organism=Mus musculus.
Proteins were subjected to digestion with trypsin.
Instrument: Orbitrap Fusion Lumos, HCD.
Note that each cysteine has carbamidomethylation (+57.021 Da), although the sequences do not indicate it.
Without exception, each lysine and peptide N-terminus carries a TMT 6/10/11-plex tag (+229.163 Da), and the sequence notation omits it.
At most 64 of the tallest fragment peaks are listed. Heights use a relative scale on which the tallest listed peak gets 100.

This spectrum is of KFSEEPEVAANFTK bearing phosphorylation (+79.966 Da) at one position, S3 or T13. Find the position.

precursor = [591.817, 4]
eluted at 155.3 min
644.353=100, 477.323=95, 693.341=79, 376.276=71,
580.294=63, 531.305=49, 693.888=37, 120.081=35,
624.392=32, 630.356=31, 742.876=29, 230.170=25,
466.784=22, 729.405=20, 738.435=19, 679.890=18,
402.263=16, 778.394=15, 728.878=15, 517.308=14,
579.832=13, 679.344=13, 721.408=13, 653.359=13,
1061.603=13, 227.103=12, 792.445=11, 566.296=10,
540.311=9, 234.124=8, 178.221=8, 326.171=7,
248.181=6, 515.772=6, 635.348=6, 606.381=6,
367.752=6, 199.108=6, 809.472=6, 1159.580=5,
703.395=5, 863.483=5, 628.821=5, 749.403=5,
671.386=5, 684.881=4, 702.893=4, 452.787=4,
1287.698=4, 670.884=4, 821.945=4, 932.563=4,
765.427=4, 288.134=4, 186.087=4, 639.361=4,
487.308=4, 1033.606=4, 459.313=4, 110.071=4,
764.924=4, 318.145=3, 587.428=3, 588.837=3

S3 carries the modification: KFS(+79.97)EEPEVAANFTK. Fits S3, not T13: y(2) at 477.323, b(5)++ at 580.294 and b(7)++ at 693.341.

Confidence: near certain, 99%
Peak identities: 376.276 (y(1)); 477.323 (y(2)); 624.392 (y(3)); 738.435 (y(4)); 809.472 (y(5)); 587.428 (b(1)); 367.752 (b(2)++); 515.772 (b(4)++); 1159.580 (b(5)); 580.294 (b(5)++); 628.821 (b(6)++); 693.341 (b(7)++); 742.876 (b(8)++); 778.394 (b(9)++); 459.313 (y(2)-H2O); 606.381 (y(3)-H2O); 721.408 (y(4)-NH3); 792.445 (y(5)-NH3); 863.483 (y(6)-NH3); 402.263 (b(3)-H3PO4++); 932.563 (b(4)-H3PO4); 466.784 (b(4)-H3PO4++); 1061.603 (b(5)-H3PO4); 531.305 (b(5)-H3PO4++); 579.832 (b(6)-H3PO4++); 1287.698 (b(7)-H3PO4); 644.353 (b(7)-H3PO4++); 693.888 (b(8)-H3PO4++); 729.405 (b(9)-H3PO4++); 764.924 (b(10)-H3PO4++); 821.945 (b(11)-H3PO4++); 186.087 (int. AN); 199.108 (int. EP-CO); 227.103 (int. EP); 326.171 (int. PEV); 120.081 (F immonium); 230.170 (tag ion); 765.427 (b(10)-H3PO4++ isotope)